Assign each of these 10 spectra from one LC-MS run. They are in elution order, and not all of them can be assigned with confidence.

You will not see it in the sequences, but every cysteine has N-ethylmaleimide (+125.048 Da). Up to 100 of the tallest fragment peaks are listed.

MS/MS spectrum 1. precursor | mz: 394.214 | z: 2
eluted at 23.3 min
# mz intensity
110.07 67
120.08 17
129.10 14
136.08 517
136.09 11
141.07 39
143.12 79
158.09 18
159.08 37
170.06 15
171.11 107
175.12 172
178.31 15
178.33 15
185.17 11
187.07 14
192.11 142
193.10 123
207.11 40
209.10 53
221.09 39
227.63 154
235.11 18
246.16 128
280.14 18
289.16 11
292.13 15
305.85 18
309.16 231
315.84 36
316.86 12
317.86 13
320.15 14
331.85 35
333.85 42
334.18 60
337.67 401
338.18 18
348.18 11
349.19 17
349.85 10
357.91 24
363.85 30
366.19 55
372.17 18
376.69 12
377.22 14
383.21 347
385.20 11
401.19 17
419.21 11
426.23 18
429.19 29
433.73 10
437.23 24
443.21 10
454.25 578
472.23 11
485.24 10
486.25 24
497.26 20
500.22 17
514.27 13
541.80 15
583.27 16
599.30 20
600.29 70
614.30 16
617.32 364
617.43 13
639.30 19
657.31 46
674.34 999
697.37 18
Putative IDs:
1. LGYAHAR - 0.99
Chemical formula: C35H54N12O9; Matched intensity: 84%
Fragment matches: 674.34 [y6] | 454.25 [y4] | 136.08 [Y immonium] | 337.67 [y6++] | 617.32 [y5] | 383.21 [y3] | 309.16 [y5++] | 175.12 [y1] | 227.63 [y4++] | 246.16 [y2] | 193.10 [int. GY-CO] | 171.11 [b2] | 143.12 [a2] | 600.29 [y5-NH3] | 110.07 [H immonium] | 334.18 [b3] | 366.19 [y3-NH3] | 209.10 [int. AH] | 657.31 [y6-NH3] | 207.11 [int. YA-CO] | 221.09 [int. GY] | 429.19 [int. GYAH] | 437.23 [y4-NH3] | 235.11 [int. YA] | 158.09 [y1-NH3] | 372.17 [int. YAH] | 280.14 [int. AHA] | 292.13 [int. GYA]

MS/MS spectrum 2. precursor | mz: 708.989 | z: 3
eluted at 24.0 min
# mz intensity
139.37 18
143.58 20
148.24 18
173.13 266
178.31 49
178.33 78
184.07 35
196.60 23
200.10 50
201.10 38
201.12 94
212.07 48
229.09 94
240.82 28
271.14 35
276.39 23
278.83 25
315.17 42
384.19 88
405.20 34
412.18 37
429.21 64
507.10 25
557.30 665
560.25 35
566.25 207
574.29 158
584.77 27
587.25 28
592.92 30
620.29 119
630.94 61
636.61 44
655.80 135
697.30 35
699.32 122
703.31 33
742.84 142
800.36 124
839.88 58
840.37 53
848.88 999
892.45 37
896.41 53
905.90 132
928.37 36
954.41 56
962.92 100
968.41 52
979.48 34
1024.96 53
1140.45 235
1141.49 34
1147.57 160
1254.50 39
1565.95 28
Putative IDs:
1. SLNNPDSSAANSASHDPPTSR - 0.99
Chemical formula: C84H133N29O36; Matched intensity: 64%; Source protein: Uncharacterized protein (FGENESH: predicted gene_8.375, A0A0K3CG10); Protein's organism: Rhodotorula toruloides
Fragment matches: 848.88 [y17++] | 557.30 [y5] | 173.13 [a2] | 742.84 [y15++] | 655.80 [y13++] | 905.90 [y18++] | 800.36 [y16++] | 699.32 [y14++] | 620.29 [y12++] | 962.92 [y19++] | 229.09 [int. NN] | 201.12 [b2] | 429.21 [b4] | 839.88 [y17-H2O++] | 954.41 [y19-NH3++] | 840.37 [y17-NH3++] | 315.17 [b3] | 201.10 [int. NN-CO] | 412.18 [b4-NH3] | 405.20 [y7++] | 703.31 [precursor-NH3+++] | 584.77 [y11++]

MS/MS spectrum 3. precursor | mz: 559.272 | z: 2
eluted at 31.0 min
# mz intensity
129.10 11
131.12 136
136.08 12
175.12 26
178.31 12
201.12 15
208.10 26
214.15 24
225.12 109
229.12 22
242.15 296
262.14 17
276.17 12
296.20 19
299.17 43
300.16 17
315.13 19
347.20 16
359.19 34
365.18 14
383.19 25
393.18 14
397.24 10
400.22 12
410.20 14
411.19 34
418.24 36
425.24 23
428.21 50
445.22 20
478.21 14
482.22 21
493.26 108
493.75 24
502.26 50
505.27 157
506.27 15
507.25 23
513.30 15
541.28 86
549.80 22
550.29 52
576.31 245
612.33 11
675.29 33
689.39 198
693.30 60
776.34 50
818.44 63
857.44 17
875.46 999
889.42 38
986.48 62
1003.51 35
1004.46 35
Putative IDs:
1. LDIT(-18.01)SQTDDK - 0.40
Fragment matches: 693.30 [y6] | 776.34 [y7] | 889.42 [y8] | 1004.46 [y9] | 675.29 [y6-H2O] | 425.24 [b4] | 229.12 [b2] | 445.22 [y8++] | 262.14 [y2] | 201.12 [a2] | 478.21 [y4] | 129.10 [y1-H2O] | 397.24 [a4]

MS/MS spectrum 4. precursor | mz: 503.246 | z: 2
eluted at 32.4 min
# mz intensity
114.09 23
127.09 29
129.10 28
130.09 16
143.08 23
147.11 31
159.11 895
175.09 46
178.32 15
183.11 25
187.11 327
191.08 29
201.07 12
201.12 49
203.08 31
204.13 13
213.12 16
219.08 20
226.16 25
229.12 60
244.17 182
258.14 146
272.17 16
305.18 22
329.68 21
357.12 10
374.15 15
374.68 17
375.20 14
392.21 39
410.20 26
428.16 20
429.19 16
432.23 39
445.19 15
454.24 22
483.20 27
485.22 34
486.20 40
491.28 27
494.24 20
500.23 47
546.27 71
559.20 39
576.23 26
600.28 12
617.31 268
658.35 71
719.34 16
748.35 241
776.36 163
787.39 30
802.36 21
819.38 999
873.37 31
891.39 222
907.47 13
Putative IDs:
1. IDGCVSTGK as its M+1 isotope - 0.90
Chemical formula: C41H69N11O16S; Matched intensity: 25%
Fragment matches: 187.11 [y2-NH3] | 891.39 [y8] | 776.36 [y7] | 258.14 [a3] | 229.12 [b2] | 201.12 [a2] | 392.21 [y4] | 147.11 [y1] | 873.37 [y8-H2O] | 129.10 [y1-H2O] | 491.28 [y5] | 305.18 [y3] | 130.09 [y1-NH3] | 719.34 [y6] | 204.13 [y2]

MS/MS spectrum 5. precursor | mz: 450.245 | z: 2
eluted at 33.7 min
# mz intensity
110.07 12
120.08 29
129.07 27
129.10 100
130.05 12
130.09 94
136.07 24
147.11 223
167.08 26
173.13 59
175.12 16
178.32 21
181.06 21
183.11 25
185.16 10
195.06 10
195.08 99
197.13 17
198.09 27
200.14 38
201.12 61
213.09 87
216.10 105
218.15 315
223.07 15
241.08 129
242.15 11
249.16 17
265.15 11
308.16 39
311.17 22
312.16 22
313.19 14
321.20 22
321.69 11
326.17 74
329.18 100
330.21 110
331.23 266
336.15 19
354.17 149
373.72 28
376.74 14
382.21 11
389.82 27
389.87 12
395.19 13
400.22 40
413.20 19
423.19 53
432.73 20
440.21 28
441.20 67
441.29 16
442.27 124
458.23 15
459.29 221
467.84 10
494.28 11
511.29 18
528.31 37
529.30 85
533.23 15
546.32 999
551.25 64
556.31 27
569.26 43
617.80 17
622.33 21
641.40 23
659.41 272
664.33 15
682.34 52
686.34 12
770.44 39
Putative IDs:
1. EE(-18.01)LSQLAK - 0.60
2. E(-18.01)ELSQLAK - 0.30
Source protein: BY PROTMAP: gi|472580641|gb|EMS18425.1| NADH:ubiquinone oxidoreductase 21kD subunit [Rhodosporidium toruloides NP11] gi|647397128|emb|CDR39920.1| RHTO0S04e12024g1_1 [Rhodosporidium toruloides] (FGENESH: predicted gene_8.473, A0A0K3CJC5); Protein's organism: Rhodotorula toruloides
Fragment matches (best match): 546.32 [y5] | 218.15 [y2] | 659.41 [y6] | 331.23 [y3] | 147.11 [y1] | 459.29 [y4] | 354.17 [b3] | 241.08 [b2] | 442.27 [y4-NH3] | 330.21 [y6++] | 216.10 [int. SQ] | 329.18 [int. LSQ] | 129.10 [y1-H2O] | 130.09 [y1-NH3] | 213.09 [a2] | 529.30 [y5-NH3] | 326.17 [a3] | 441.20 [b4] | 551.25 [b5-H2O] | 201.12 [y2-NH3] | 423.19 [b4-H2O] | 682.34 [b6] | 569.26 [b5] | 400.22 [int. SQLA] | 770.44 [y7] | 200.14 [y2-H2O] | 528.31 [y5-H2O] | 440.21 [int. E(-18.01)LSQ] | 198.09 [int. SQ-H2O] | 641.40 [y6-H2O] | 312.16 [int. E(-18.01)LS] | 311.17 [int. LSQ-H2O] | 321.20 [y6-H2O++] | 336.15 [b3-H2O] | 413.20 [a4] | 223.07 [b2-H2O] | 664.33 [b6-H2O] | 313.19 [int. QLA] | 321.69 [y6-NH3++] | 242.15 [int. QL] | 265.15 [y5-NH3++]

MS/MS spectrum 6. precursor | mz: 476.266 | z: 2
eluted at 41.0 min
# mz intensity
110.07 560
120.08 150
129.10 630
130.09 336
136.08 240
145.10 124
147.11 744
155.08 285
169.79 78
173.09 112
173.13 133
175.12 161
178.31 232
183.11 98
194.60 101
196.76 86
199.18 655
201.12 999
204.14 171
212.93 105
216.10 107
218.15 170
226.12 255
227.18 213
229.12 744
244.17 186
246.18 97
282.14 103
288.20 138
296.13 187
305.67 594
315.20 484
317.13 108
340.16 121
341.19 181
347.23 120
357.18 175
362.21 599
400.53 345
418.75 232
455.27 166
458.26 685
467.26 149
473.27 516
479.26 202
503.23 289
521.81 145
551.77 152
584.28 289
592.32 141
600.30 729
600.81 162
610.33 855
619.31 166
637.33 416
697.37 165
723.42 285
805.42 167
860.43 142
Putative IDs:
1. DLLHGTPAK - 0.99
Chemical formula: C42H70N12O13; Matched intensity: 60%
Fragment matches: 201.12 [a2] | 610.33 [y6] | 147.11 [y1] | 229.12 [b2] | 199.18 [int. LL-CO] | 129.10 [y1-H2O] | 362.21 [y7++] | 305.67 [y6++] | 110.07 [H immonium] | 473.27 [y5] | 315.20 [y3] | 637.33 [b6] | 130.09 [y1-NH3] | 723.42 [y7] | 418.75 [y8++] | 227.18 [int. LL] | 479.26 [b4] | 296.13 [int. HGT] | 218.15 [y2] | 805.42 [b8] | 619.31 [b6-H2O] | 455.27 [y5-H2O] | 467.26 [precursor-H2O++] | 592.32 [y6-H2O]

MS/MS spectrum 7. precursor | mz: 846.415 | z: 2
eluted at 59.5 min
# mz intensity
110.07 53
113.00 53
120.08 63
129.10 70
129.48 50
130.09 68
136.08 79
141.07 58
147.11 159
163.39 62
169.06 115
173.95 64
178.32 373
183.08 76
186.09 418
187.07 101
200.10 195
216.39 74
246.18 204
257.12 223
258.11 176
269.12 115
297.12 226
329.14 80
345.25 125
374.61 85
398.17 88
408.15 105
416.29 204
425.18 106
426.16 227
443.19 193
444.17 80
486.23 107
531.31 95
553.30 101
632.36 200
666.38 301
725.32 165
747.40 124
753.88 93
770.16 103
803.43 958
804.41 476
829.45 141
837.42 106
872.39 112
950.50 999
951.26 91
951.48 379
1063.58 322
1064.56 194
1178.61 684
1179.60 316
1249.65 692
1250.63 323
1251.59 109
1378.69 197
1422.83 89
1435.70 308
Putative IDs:
1. ANAGQ(+0.98)ADLFGNTDAVVK - 0.95
Chemical formula: C72H114N20O27; Matched intensity: 63%
Fragment matches: 950.50 [y9] | 803.43 [y8] | 1249.65 [y12] | 1178.61 [y11] | 186.09 [b2] | 1063.58 [y10] | 1435.70 [y14] | 426.16 [b5-NH3] | 297.12 [b4-NH3] | 257.12 [b3] | 416.29 [y4] | 246.18 [y2] | 632.36 [y6] | 1378.69 [y13] | 443.19 [b5] | 258.11 [int. AGQ(+0.98)] | 725.32 [b8-NH3] | 147.11 [y1] | 345.25 [y3] | 169.06 [b2-NH3] | 872.39 [b9-NH3] | 837.42 [precursor-H2O++] | 425.18 [b5-H2O] | 187.07 [int. GQ(+0.98)] | 531.31 [y5] | 753.88 [y15++] | 129.10 [y1-H2O] | 130.09 [y1-NH3] | 120.08 [F immonium]

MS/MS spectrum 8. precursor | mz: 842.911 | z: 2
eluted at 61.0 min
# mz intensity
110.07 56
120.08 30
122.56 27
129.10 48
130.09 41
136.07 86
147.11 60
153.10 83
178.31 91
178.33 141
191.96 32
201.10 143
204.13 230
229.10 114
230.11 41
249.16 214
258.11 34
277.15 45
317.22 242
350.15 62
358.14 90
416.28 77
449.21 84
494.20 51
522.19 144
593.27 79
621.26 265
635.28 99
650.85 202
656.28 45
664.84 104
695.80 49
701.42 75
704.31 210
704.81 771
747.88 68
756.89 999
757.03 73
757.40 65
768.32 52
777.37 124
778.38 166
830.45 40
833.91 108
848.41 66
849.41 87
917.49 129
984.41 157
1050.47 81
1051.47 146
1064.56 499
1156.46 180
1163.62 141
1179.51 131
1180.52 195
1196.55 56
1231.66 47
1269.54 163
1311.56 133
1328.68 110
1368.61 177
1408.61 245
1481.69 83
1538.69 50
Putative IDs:
1. GDPN(+0.98)HVFSEGDIVLGK - 0.95
Chemical formula: C74H113N19O26; Matched intensity: 54%
Fragment matches: 756.89 [y14++] | 1064.56 [y10] | 621.26 [b6] | 317.22 [y3] | 204.13 [y2] | 650.85 [y12++] | 1156.46 [b11] | 1368.61 [b13] | 1269.54 [b12] | 984.41 [b9] | 522.19 [b5] | 1163.62 [y11] | 917.49 [y9] | 833.91 [precursor-H2O++] | 635.28 [b12++] | 449.21 [int. PN(+0.98)HV] | 1481.69 [b14] | 593.27 [a6] | 416.28 [y4] | 701.42 [y7] | 747.88 [y14-H2O++] | 350.15 [int. PN(+0.98)H] | 147.11 [y1] | 110.07 [H immonium] | 768.32 [b7] | 494.20 [a5] | 1538.69 [b15] | 129.10 [y1-H2O] | 130.09 [y1-NH3] | 830.45 [y8] | 120.08 [F immonium]

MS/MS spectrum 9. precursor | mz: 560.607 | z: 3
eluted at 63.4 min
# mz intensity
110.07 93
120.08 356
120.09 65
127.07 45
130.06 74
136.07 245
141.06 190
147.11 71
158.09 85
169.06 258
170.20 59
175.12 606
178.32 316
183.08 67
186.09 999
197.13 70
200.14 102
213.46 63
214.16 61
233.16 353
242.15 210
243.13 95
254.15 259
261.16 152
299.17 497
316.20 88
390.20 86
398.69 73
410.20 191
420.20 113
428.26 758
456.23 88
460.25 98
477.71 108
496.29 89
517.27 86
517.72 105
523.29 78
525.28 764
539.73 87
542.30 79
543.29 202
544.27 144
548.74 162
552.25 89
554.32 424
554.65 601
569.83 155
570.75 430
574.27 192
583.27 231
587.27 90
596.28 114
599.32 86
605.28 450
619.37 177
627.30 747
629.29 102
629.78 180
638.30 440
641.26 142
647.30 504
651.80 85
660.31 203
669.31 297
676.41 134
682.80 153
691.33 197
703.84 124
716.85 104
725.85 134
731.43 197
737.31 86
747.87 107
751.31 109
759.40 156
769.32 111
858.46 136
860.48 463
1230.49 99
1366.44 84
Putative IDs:
1. ANLQIWDTATNPGVR plus an aluminium ion in place of three protons (+23.958 Da), site not determined - 0.90
Fragment matches: 186.09 [b2] | 525.28 [y5-NH3] | 428.26 [y4] | 627.30 [y11++] | 175.12 [y1] | 299.17 [b3] | 570.75 [y10++] | 254.15 [int. PGV] | 169.06 [b2-NH3] | 691.33 [y12++] | 410.20 [b4-NH3] | 682.80 [y12-NH3++] | 477.71 [y9++] | 747.87 [y13++] | 158.09 [a2] | 542.30 [y5] | 523.29 [b5-NH3]

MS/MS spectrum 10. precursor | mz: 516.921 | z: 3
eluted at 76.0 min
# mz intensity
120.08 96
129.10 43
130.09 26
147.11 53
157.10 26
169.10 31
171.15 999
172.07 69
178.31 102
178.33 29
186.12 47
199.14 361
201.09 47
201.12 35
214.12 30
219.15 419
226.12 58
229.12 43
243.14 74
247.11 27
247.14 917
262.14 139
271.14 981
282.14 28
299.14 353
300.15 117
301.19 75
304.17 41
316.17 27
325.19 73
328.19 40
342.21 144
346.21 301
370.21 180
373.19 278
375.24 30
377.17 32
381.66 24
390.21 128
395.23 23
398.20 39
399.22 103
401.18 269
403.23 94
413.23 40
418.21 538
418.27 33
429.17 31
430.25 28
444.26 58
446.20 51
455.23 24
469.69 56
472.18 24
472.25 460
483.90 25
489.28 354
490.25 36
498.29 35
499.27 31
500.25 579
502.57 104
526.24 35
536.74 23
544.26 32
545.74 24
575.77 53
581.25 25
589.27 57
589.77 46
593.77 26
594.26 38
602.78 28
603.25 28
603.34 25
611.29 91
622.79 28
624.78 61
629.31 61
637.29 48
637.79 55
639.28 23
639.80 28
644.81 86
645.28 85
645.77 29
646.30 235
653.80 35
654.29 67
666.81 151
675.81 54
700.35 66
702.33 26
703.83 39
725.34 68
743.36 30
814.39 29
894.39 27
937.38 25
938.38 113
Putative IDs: no peptide assigned

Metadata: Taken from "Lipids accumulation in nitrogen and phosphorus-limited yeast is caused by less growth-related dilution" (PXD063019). The study covers Yarrowia lipolytica and Rhodotorula toruloides. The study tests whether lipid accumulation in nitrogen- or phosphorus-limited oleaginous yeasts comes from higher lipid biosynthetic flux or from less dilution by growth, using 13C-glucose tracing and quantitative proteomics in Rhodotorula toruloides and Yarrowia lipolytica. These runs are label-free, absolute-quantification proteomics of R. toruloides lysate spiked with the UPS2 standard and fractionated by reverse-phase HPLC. Sample conditions: strain: IFO0880; material: cells; method: label-free data-dependent acquisition, Orbitrap Fusion Lumos. The digestion used trypsin. The fragmentation method was HCD.